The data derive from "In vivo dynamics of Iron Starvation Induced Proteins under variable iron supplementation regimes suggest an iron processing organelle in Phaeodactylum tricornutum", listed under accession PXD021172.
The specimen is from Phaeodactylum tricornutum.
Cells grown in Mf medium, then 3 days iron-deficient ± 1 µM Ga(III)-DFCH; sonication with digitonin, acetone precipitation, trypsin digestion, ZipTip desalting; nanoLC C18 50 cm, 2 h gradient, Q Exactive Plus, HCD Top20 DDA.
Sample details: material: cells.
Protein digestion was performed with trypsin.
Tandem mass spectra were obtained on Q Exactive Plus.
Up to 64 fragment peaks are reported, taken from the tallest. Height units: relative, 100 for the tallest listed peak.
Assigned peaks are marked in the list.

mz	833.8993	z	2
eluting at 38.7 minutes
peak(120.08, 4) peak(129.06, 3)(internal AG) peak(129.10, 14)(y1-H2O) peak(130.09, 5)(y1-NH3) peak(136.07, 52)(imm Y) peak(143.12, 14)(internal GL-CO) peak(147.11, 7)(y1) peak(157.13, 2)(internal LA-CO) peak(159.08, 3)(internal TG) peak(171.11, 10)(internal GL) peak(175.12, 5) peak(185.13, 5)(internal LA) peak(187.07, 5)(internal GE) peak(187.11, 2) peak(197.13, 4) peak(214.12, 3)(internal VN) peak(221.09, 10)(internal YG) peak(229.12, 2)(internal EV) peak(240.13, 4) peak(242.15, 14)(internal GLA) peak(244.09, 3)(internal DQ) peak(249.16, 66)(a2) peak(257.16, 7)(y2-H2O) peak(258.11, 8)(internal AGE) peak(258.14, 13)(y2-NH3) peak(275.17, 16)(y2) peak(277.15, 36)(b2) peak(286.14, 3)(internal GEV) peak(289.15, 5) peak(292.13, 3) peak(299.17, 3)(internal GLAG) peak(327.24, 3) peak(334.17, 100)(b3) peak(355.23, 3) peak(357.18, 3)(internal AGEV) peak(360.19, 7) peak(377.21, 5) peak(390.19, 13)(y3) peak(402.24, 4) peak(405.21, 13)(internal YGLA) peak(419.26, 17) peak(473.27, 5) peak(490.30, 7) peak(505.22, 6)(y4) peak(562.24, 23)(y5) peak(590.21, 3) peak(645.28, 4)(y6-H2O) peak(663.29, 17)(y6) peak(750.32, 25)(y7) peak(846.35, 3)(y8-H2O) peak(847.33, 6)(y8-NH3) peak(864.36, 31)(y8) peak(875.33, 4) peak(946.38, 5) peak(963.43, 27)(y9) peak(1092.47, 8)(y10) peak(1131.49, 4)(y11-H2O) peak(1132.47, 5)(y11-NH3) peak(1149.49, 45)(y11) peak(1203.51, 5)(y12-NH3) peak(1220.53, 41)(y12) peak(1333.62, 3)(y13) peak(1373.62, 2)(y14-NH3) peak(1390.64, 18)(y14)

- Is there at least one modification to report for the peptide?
  No reportable modification.

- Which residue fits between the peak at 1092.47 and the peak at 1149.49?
  The gap comes to 57.02. The residue that fits is glycine (G), residue mass 57.02.

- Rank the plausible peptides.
  LYGLAGEVNSTGDDQK (99%)

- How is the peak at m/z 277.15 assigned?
  m/z 277.15 represents b2, namely the first 2 residues (LY), charge 1+.

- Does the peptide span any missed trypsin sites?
  No.

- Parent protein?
  fructose-bisphosphatase (PTTT1_LOCUS35814, A0A8J9X667), residues 44 to 59.